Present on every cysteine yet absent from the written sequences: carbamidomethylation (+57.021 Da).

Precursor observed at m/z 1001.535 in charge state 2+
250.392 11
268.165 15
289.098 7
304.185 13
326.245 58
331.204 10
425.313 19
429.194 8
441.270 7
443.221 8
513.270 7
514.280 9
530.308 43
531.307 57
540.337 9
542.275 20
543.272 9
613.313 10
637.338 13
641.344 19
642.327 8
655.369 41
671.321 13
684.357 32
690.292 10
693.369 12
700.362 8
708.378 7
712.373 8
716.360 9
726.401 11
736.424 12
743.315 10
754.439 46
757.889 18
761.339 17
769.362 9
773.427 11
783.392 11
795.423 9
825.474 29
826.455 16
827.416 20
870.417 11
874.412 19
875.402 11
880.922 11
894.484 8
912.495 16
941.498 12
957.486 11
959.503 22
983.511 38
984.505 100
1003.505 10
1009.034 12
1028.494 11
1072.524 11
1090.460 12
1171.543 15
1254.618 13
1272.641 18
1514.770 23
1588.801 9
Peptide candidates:
1) VLIVDDVASSGDTLELATAL	confident, 99%
PTMs: none
Formula: C87H148N20O33
Calculated monoisotopic mass: 2001.0518 Da
Share of listed intensity explained: 28%
Bond coverage: 10 of 19
Source protein: Phosphoribosyl transferase domain protein (MXAN_1075, Q1DDD8)
Protein's organism: Myxococcus xanthus
Order not fixed by the main ion series: V1-I3, S10-T13, L14-E15, L16-A17, T18-L20
Fragment matches: 304.185 = y3 | 326.245 = b3 | 425.313 = b4 | 441.270 = int LIVD | 540.337 = b5 | 655.369 = b6 | 736.424 = b7-H2O | 754.439 = b7 | 825.474 = b8 | 894.484 = b9-H2O | 912.495 = b9 | 1254.618 = b13-H2O | 1272.641 = b13 | 1514.770 = b15

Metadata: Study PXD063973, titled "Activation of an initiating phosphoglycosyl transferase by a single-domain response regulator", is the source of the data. This sample is of Myxococcus xanthus DK 1622 origin. Sample conditions: strain: DK1622 background; material: cells. Protease used: trypsin. Which instrument and fragmentation? Orbitrap Exploris 480 and HCD.